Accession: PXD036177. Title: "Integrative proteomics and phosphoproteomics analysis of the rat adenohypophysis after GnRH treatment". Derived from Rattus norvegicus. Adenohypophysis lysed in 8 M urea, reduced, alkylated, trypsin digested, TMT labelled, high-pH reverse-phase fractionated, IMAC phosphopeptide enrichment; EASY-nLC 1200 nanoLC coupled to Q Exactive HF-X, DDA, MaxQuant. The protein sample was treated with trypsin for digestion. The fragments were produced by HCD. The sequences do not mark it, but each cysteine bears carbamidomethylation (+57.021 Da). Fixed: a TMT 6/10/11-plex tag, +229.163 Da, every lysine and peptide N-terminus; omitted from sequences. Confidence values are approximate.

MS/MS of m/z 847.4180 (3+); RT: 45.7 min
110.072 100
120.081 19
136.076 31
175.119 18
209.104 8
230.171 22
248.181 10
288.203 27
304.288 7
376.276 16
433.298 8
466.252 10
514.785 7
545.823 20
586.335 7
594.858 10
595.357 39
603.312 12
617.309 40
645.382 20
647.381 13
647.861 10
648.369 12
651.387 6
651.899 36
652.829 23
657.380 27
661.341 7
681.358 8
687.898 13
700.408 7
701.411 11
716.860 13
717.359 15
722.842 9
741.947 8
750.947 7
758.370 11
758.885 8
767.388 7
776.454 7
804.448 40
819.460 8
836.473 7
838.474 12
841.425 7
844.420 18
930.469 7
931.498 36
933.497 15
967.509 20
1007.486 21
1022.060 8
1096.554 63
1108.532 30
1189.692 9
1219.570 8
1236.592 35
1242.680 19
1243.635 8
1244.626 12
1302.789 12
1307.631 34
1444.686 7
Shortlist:
* LENAFYEHAQTYYYTEIR 0.99
Precursor error: +3.9 ppm
Backbone bonds with an ion: 13 of 17
Residues whose order the peaks leave open: L1-N3, Y14-E16
Peaks accounted for:
175.12	y1 +R
288.20	y2 +I
681.36	y5 +YTE
844.42	y6 +Y
1007.49	y7 +Y
1108.53	y8 +T
1236.59	y9 +Q
1307.63	y10 +A
1444.69	y11 +H
722.84	y11++
586.34	b3 +LEN
657.38	b4 +A
804.45	b5 +F
967.51	b6 +Y
1096.55	b7 +E
617.31	b8++ +H
652.83	b9++ +A
716.86	b10++ +Q
767.39	b11++ +T
1219.57	y9-NH3
758.37	b11-H2O++
776.45	a5
209.10	internal-HA
110.07	immonium H
120.08	immonium F
136.08	immonium Y
230.17	whole tag
717.36	b10++ isotope